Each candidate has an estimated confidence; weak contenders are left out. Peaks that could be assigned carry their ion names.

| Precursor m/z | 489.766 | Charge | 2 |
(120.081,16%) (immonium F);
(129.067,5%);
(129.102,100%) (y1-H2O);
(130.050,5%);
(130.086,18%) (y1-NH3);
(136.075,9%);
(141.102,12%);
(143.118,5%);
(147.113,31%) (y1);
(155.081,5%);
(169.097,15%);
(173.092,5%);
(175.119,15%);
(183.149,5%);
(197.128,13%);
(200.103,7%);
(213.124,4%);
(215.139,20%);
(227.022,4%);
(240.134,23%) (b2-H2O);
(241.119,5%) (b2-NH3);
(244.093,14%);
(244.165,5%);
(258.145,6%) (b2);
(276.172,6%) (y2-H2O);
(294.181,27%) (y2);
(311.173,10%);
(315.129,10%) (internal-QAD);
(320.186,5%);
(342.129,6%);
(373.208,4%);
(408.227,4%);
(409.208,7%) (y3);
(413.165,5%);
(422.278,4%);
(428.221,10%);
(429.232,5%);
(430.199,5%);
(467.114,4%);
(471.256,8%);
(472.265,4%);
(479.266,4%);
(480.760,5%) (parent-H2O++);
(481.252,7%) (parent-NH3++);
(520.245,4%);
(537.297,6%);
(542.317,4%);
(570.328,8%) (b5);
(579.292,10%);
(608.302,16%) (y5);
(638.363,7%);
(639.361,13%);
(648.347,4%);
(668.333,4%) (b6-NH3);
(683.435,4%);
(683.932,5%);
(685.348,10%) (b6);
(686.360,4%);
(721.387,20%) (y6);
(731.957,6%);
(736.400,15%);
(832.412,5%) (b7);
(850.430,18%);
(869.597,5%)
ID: EKLQADFK
Conf.: low, 55%
Runners-up: EKALENFK, low, 40%
Another sequence also explains some of the peaks.
Measured neutral mass: 977.517 Da

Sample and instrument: Derived from Homo sapiens. Protease: trypsin. Acquisition: HCD on Orbitrap Exploris 480.